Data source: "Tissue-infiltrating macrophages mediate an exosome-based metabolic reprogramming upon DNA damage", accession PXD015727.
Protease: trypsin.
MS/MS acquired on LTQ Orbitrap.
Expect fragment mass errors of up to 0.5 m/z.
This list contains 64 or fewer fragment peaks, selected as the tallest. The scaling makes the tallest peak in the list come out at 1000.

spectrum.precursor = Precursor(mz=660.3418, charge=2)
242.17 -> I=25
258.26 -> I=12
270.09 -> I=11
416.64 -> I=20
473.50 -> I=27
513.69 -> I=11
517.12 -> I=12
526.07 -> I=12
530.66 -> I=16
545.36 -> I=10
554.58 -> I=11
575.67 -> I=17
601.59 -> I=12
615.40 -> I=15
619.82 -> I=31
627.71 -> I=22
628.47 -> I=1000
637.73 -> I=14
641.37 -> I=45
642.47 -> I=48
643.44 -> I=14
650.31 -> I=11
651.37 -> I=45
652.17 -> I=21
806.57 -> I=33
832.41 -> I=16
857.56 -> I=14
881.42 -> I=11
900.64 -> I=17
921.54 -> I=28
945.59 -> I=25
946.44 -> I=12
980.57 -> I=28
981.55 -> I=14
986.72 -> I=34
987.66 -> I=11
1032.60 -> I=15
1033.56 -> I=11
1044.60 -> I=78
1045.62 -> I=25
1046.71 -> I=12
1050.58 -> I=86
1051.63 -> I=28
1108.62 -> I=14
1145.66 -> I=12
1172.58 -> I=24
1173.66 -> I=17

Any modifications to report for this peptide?
Yes, the peptide is modified: carbamidomethylation on the N-terminus and oxidation on M5.

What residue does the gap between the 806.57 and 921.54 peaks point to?
The gap amounts to 114.97; the matching residue is aspartate (D) at residue mass 115.03.

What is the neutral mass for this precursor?
Neutral mass = 2 × (m/z − 1.00728) = 1318.669 Da.

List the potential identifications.
- [Carbamidomethyl]-LVEDM[Oxidation]ENKIR 0.85

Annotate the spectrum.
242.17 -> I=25 a2
258.26 -> I=12 n/a
270.09 -> I=11 n/a
416.64 -> I=20 n/a
473.50 -> I=27 n/a
513.69 -> I=11 n/a
517.12 -> I=12 n/a
526.07 -> I=12 n/a
530.66 -> I=16 n/a
545.36 -> I=10 n/a
554.58 -> I=11 n/a
575.67 -> I=17 n/a
601.59 -> I=12 n/a
615.40 -> I=15 n/a
619.82 -> I=31 n/a
627.71 -> I=22 n/a
628.47 -> I=1000 n/a
637.73 -> I=14 n/a
641.37 -> I=45 y5-H2O
642.47 -> I=48 y5-NH3
643.44 -> I=14 n/a
650.31 -> I=11 n/a
651.37 -> I=45 precursor-H2O++
652.17 -> I=21 n/a
806.57 -> I=33 y6
832.41 -> I=16 n/a
857.56 -> I=14 n/a
881.42 -> I=11 n/a
900.64 -> I=17 n/a
921.54 -> I=28 y7
945.59 -> I=25 n/a
946.44 -> I=12 n/a
980.57 -> I=28 n/a
981.55 -> I=14 n/a
986.72 -> I=34 n/a
987.66 -> I=11 n/a
1032.60 -> I=15 n/a
1033.56 -> I=11 n/a
1044.60 -> I=78 n/a
1045.62 -> I=25 n/a
1046.71 -> I=12 n/a
1050.58 -> I=86 y8
1051.63 -> I=28 y8 M+1
1108.62 -> I=14 n/a
1145.66 -> I=12 b9
1172.58 -> I=24 n/a
1173.66 -> I=17 n/a

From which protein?
F-actin-capping protein subunit beta (Capzb, P47757), residues 216 to 225.

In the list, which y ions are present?
y6, y7 and y8.

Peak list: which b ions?
b9.